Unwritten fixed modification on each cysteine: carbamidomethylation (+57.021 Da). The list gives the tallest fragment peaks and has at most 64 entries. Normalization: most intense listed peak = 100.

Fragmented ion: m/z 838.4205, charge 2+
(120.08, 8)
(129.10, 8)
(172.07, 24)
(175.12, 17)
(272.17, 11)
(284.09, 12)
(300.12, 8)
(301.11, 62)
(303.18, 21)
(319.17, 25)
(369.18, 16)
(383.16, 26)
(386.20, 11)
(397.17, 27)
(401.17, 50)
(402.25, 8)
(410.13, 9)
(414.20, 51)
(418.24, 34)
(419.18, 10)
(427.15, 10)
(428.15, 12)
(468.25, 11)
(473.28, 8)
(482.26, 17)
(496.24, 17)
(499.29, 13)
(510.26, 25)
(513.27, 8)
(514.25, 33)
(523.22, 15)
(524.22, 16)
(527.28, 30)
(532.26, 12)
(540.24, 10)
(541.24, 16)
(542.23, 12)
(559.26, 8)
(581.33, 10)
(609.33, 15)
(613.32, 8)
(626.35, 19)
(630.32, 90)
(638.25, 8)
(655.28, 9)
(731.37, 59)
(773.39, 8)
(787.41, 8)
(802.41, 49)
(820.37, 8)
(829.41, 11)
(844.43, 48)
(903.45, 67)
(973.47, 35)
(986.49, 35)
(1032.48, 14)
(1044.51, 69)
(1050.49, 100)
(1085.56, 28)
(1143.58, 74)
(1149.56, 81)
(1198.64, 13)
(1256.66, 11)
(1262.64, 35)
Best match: GNELLVM[+15.9949]TATPDVGSR
Est. probability: 99%
Chemical formula: C69H118N20O26S
Theoretical neutral mass: 1674.8247 Da
Bonds covered: 13 of 15
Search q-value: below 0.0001
Neutral mass: 1674.826 Da
Fragment annotation: 1050.49 = y10; 630.32 = y6; 1149.56 = y11; 1143.58 = b11; 903.45 = y9; 301.11 = b3; 731.37 = y7; 414.20 = b4; 802.41 = y8; 986.49 = y10-CH4SO; 1262.64 = y12; 418.24 = y4; 527.28 = b5; 1085.56 = y11-CH4SO; 397.17 = b4-NH3; 319.17 = y3; 510.26 = b5-NH3; 172.07 = b2; 626.35 = b6; 175.12 = y1; 369.18 = internal PDVG; 609.33 = b6-NH3; 1032.48 = y10-H2O; 1198.64 = y12-CH4SO; 499.29 = a5; 284.09 = b3-NH3; 829.41 = precursor-H2O++; 386.20 = a4; 473.28 = internal LLVM[+15.9949]; 773.39 = b7

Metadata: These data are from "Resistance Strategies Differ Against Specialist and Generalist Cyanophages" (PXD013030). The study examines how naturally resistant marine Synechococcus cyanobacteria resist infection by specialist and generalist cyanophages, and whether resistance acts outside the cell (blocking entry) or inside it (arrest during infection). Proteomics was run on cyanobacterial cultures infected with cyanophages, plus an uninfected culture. The sample: organism: Synechococcus; treatment: cyanophage infection. Proteolytic enzyme: trypsin. How were the spectra acquired? On Q Exactive, using HCD.